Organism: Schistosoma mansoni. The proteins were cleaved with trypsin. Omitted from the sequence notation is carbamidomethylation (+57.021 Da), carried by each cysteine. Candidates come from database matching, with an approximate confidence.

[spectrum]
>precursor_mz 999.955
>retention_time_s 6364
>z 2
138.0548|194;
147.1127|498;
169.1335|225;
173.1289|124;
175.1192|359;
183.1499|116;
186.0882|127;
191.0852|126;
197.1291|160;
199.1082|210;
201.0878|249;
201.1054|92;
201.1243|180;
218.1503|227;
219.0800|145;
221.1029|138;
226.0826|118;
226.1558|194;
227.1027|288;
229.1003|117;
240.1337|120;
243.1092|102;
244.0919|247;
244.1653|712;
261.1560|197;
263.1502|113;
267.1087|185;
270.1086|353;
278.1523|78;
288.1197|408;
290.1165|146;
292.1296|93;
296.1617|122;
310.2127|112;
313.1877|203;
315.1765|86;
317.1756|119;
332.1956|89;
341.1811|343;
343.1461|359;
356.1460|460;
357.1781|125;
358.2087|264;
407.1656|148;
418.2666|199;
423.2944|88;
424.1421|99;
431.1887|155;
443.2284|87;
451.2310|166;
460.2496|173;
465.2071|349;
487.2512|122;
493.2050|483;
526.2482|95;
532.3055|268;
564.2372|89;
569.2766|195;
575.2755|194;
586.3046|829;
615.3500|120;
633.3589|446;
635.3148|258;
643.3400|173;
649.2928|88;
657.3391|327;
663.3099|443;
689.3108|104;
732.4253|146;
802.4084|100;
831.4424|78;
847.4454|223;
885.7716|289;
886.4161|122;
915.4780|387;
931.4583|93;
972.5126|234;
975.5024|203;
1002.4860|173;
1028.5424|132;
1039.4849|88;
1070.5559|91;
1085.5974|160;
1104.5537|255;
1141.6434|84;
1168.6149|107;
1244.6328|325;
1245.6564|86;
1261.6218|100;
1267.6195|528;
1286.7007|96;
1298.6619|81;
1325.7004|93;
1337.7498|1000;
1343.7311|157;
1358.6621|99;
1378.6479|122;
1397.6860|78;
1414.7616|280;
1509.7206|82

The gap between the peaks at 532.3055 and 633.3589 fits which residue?
Peak-to-peak difference 101.0534; matches threonine (T), residue mass 101.0477.

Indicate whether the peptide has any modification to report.
Negative.

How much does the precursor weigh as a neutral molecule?
Evaluating 2 × (m/z − 1.00728) gives 1997.895 Da.

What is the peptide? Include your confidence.
AESMANQYEQDVTNSIAK
Confidence: 99%

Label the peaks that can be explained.
y11 (1267.62), y1 (147.11), y6 (633.36), b3 (288.12), b3-18 (270.11), y5 (532.31), y10 (1104.55), b2 (201.09), y2 (218.15), y8 (847.45), y4 (418.27), y2-17 (201.12), internal SMA (290.12), y7 (732.43), y12-17 (1378.65), y6-18 (615.35), y13 (1509.72)